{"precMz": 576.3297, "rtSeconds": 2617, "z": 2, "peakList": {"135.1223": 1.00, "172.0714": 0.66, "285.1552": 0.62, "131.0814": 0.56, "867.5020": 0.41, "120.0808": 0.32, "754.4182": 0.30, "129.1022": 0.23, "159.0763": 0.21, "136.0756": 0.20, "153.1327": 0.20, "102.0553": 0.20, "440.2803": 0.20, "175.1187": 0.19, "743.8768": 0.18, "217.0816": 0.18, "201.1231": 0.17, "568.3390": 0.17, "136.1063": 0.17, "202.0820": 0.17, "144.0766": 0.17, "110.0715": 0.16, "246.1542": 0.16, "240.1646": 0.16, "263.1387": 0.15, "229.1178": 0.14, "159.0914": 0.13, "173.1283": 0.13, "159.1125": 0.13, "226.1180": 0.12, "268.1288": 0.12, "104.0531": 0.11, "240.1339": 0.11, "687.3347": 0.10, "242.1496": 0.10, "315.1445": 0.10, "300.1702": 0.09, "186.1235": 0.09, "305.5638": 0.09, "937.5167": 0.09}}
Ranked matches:
  NGILWQTVSK[Label:13C(6)] | high
Elemental formula: C46[13C]6H84N14O15
Precursor mass error: +0.6 ppm
Cleavages seen: 7 of 9
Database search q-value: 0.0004
Order not fixed by the main ion series: N1-G2, T7-V8
Peaks accounted for: y1-H2O = 135.1223 | y1-NH3 = 136.1063 | a2 = 144.0766 | y1 = 153.1327 | immonium W = 159.0914 | b2 = 172.0714 | y2 = 240.1646 | b3-NH3 = 268.1288 | b3 = 285.1552 | y4 = 440.2803 | y5 = 568.3390 | y6 = 754.4182 | y7 = 867.5020

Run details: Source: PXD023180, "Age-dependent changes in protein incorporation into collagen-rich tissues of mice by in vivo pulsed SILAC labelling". The sample originates from Mus musculus. Experimental condition: treatment: pulsed SILAC heavy lysine diet. Peptides were generated by digestion with trypsin. MS2 fragmentation method: HCD.